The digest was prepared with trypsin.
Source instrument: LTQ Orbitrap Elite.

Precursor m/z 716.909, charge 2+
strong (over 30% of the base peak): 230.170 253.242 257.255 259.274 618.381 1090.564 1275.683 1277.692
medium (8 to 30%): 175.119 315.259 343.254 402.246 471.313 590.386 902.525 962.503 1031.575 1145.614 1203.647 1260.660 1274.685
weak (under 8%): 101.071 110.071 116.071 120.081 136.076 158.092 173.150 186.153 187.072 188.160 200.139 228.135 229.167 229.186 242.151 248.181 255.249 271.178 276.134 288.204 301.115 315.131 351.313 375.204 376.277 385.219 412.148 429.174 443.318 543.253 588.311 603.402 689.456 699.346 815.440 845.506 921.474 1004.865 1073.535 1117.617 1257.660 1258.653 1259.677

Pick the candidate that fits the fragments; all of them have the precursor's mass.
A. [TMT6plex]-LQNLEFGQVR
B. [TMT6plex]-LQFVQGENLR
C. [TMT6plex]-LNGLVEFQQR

(B)

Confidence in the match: confident
Peak identities: 230.170 tag ion | 618.381 b3 | 1090.564 y9 | 471.313 b2 | 175.119 y1 | 343.254 b1 | 962.503 y8 | 315.259 a1 | 1031.575 b7 | 590.386 a3 | 402.246 y3 | 902.525 b6 | 1145.614 b8 | 815.440 y7 | 588.311 y5 | 385.219 y3-NH3 | 1073.535 y9-NH3 | 845.506 b5 | 120.081 immonium F | 158.092 y1-NH3 | 443.318 a2 | 288.204 y2 | 315.131 int QGE | 301.115 int GEN | 101.071 immonium Q | 699.346 y6-NH3 | 429.174 int QGEN | 271.178 y2-NH3 | 375.204 int QFV | 1117.617 a8